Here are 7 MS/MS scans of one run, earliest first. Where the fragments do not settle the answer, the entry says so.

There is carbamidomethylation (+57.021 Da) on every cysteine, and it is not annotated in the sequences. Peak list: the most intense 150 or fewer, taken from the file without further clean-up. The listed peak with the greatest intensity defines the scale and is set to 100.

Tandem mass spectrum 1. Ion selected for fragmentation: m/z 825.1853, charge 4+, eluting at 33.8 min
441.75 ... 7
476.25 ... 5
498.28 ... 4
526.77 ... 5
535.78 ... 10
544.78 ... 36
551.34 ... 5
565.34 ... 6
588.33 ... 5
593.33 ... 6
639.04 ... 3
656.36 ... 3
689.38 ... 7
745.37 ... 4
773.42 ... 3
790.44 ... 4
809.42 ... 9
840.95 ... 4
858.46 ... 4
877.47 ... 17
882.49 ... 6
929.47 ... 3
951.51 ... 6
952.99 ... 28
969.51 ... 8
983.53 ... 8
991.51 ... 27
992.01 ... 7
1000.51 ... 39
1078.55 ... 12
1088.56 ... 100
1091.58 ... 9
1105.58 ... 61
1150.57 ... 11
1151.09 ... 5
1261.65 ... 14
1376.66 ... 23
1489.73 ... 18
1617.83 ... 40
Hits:
1. PRPLSPYASYEDLKPPTSPIPNSTTSVSPAK, probability 0.90
Modified residues: none; Share of listed intensity explained: 81%
Peak assignments: 588.33 is y6 | 689.38 is y7 | 790.44 is y8 | 877.47 is y9 | 991.51 is y10 | 1088.56 is y11 | 544.78 is y11^2 | 840.95 is y17^2 | 551.34 is b5 | 882.49 is b8 | 441.75 is b8^2 | 969.51 is b9 | 1261.65 is b11 | 1376.66 is b12 | 1489.73 is b13 | 745.37 is b13^2 | 1617.83 is b14 | 809.42 is b14^2 | 1000.51 is b18^2 | 1105.58 is b20^2 | 773.42 is y8-NH3 | 535.78 is y11-H2O^2 | 951.51 is b9-H2O | 476.25 is b9-H2O^2 | 593.33 is PPTSPI internal

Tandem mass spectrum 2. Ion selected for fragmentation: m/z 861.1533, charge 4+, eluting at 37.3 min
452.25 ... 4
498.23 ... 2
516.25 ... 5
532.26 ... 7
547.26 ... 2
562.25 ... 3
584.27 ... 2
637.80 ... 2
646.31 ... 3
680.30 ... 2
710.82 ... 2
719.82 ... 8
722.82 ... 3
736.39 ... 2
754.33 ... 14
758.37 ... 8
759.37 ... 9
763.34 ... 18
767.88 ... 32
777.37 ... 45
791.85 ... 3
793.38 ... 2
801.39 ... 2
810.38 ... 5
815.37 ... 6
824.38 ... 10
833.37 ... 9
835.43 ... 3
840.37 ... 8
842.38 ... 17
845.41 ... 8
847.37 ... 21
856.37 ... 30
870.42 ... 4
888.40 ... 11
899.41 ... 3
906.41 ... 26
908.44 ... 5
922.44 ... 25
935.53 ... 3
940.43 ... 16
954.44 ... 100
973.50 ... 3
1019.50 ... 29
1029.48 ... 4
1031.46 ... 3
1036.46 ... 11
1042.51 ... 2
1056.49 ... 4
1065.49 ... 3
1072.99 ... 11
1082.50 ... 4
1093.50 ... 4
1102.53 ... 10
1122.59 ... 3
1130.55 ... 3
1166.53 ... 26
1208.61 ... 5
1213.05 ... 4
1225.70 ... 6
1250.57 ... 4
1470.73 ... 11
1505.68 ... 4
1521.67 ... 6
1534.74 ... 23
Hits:
1. RLMDYGFHGPTM(diox)SWPVPGTLM(ox)IEPTESESK, probability 0.20
2. RLM(diox)DYGFHGPTMSWPVPGTLM(ox)IEPTESESK, probability 0.15
3. other, probability 0.65
Positional isomers that this scan does not fully resolve.
Peak assignments for the leading candidate: 680.30 is y6 | 777.37 is y7 | 906.41 is y8 | 1019.50 is y9 | 1166.53 is y10 | 1534.74 is y14 | 767.88 is y14^2 | 719.82 is b12^2 | 763.34 is b13^2 | 856.37 is b14^2 | 954.44 is b16^2 | 1031.46 is b18^2 | 759.37 is b20^3 | 888.40 is y8-H2O | 1102.53 is y10-CH4SO | 710.82 is b12-H2O^2 | 754.33 is b13-H2O^2 | 847.37 is b14-H2O^2 | 1072.99 is b19-H2O^2 | 452.25 is PVPGT internal

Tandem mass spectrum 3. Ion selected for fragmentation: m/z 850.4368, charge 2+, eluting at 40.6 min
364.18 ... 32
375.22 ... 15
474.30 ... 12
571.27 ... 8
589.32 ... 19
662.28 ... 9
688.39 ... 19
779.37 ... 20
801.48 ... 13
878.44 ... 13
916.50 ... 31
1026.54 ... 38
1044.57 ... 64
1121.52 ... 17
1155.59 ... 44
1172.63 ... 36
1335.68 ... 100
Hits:
1. SYIYQQDIVDVLDK with an M+1 precursor, probability 0.99
Modified residues: none; Share of listed intensity explained: 86%
Peak assignments: 375.22 is y3 | 474.30 is y4 | 589.32 is y5 | 688.39 is y6 | 801.48 is y7 | 916.50 is y8 | 1044.57 is y9 | 1172.63 is y10 | 1335.68 is y11 | 364.18 is b3 | 1026.54 is y9-H2O | 1155.59 is y10-NH3

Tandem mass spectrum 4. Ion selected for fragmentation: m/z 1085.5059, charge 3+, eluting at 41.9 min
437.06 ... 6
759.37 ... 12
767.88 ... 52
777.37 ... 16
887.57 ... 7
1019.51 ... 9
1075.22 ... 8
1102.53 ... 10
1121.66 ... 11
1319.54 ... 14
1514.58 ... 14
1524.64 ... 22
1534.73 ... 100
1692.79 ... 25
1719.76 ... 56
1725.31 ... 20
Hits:
1. LMDYGFHGPTMSWPVPGTLM(ox)IEPTESESK with an M+1 precursor, probability 0.35
2. LMDYGFHGPTMSWPVP(ox)GTLMIEPTESESK with an M+1 precursor, probability 0.25
3. other, probability 0.40
Positional isomers that this scan does not fully resolve.
Peak assignments for the leading candidate: 777.37 is y7 | 1019.51 is y9 | 1534.73 is y14 | 767.88 is y14^2 | 1719.76 is b15 | 1102.53 is y10-CH4SO | 759.37 is y14-NH3^2 | 1319.54 is b12-H2O

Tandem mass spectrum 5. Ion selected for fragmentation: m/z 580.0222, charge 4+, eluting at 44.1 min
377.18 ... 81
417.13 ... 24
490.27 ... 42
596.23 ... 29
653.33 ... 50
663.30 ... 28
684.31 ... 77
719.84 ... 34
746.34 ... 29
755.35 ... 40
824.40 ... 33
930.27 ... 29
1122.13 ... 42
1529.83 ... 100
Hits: unknown

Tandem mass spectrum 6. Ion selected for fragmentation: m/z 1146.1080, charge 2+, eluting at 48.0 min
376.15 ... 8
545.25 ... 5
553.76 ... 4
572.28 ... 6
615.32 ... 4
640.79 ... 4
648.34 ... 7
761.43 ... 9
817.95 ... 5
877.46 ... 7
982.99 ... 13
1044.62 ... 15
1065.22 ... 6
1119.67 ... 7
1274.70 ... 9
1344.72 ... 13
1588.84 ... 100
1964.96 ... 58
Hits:
1. LTIPDYPFANDGLILW(ox)DAIK, probability 0.35
2. other, probability 0.65
Peak assignments: 648.34 is y5 | 761.43 is y6 | 1044.62 is y9 | 1344.72 is y12 | 1588.84 is y14

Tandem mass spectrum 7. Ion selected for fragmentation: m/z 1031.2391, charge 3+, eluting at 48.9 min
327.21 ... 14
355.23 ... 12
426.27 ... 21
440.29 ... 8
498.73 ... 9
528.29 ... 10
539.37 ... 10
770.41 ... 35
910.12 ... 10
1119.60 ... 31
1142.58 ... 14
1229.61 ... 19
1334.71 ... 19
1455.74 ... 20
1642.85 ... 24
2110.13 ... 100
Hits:
1. AVLAALPSIFPQIESVLLSP(ox)QEPFPHFK, probability 0.15
2. AVLAALPSIFPQIESVLLSPQEP(ox)FPHFK, probability 0.15
3. other, probability 0.70
Positional isomers that this scan does not fully resolve.
Peak assignments for the leading candidate: 528.29 is y4 | 1142.58 is y9 | 1229.61 is y10 | 1455.74 is y12 | 355.23 is b4 | 426.27 is b5 | 1119.60 is y19-H2O^2

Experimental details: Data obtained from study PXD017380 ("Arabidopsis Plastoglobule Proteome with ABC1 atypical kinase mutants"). Organism: Arabidopsis thaliana. Thylakoids pelleted from leaf homogenate; plastoglobules released by sonication and floated on sucrose, lyophilized; SDS-PAGE, lanes cut into 7 or 9 slices, in-gel trypsin digestion; label-free nano-LC-MS/MS on Q Exactive. Sample details: strain: Col-0; time: 2.5 weeks growth; medium: soil, 16 hour photoperiod. Proteolysis: trypsin. Spectra from Q Exactive.